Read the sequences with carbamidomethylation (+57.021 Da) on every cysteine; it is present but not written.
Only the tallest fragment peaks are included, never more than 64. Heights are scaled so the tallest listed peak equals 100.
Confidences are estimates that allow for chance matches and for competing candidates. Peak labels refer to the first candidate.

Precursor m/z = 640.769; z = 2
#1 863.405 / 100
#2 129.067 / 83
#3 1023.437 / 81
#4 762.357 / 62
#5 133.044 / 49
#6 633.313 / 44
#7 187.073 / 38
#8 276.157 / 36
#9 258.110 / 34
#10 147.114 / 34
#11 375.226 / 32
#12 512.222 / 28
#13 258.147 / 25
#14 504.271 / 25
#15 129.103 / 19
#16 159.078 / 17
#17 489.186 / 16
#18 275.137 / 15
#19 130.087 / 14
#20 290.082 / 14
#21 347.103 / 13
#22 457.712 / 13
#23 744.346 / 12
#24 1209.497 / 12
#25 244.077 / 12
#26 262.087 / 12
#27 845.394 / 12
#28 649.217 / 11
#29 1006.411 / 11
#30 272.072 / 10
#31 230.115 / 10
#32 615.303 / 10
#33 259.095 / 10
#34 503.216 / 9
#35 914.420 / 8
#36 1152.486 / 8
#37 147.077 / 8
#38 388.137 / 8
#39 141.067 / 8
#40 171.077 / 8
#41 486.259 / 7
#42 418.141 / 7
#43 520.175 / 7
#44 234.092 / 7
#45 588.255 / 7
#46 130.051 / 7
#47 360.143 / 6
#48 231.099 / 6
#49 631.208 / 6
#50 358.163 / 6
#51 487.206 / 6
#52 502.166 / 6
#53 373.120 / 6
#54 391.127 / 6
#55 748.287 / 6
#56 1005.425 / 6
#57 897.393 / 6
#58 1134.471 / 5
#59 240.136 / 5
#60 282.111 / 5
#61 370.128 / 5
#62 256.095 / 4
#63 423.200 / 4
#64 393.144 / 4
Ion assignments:
* 147.114 = y(1) +K
* 276.157 = y(2) +E
* 375.226 = y(3) +V
* 504.271 = y(4) +E
* 633.313 = y(5) +E
* 762.357 = y(6) +E
* 863.405 = y(7) +T
* 1023.437 = y(8) +C
* 512.222 = y(8)²⁺
* 1152.486 = y(9) +E
* 1209.497 = y(10) +G
* 129.067 = b(2) +AG
* 258.110 = b(3) +E
* 418.141 = b(4) +C
* 129.103 = y(1)-H2O
* 130.087 = y(1)-NH3
* 258.147 = y(2)-H2O
* 486.259 = y(4)-H2O
* 615.303 = y(5)-H2O
* 744.346 = y(6)-H2O
* 845.394 = y(7)-H2O
* 423.200 = y(7)-H2O²⁺
* 1005.425 = y(8)-H2O
* 1006.411 = y(8)-NH3
* 503.216 = y(8)-H2O²⁺
* 1134.471 = y(9)-H2O
* 230.115 = a(3)
* 159.078 = internal GE-CO
* 187.073 = internal GE
* 231.099 = internal TE
* 234.092 = internal CT-CO
* 244.077 = internal CT-H2O
* 259.095 = internal EE
* 262.087 = internal CT
* 272.072 = internal EC-H2O
* 290.082 = internal EC
* 347.103 = internal GEC
* 358.163 = internal EEV
* 360.143 = internal TEE
* 370.128 = internal EEE-H2O
* 388.137 = internal EEE
* 487.206 = internal EEEV
* 489.186 = internal TEEE
* 520.175 = internal ECTE
* 133.044 = imm C(cam)
Candidates, best first: {"AGECTEEEVEK": "near certain"}
Modifications: only the fixed ones
Chemical formula: C50H81N13O24S
Bonds covered: 10 of 10
From protein: Small ribosomal subunit protein uS13 (LOC113493481, A0A2H4WW82)

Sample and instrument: The origin of the sample is Trichoplusia ni. Conditions of this sample: strain: High Five cells; material: purified recombinant human UBR4/KCMF1/CALM1 complex with copurified insect proteins; extract: HisTrap affinity and size-exclusion purification. Digest: trypsin. Measured on Orbitrap Exploris 480 (HCD).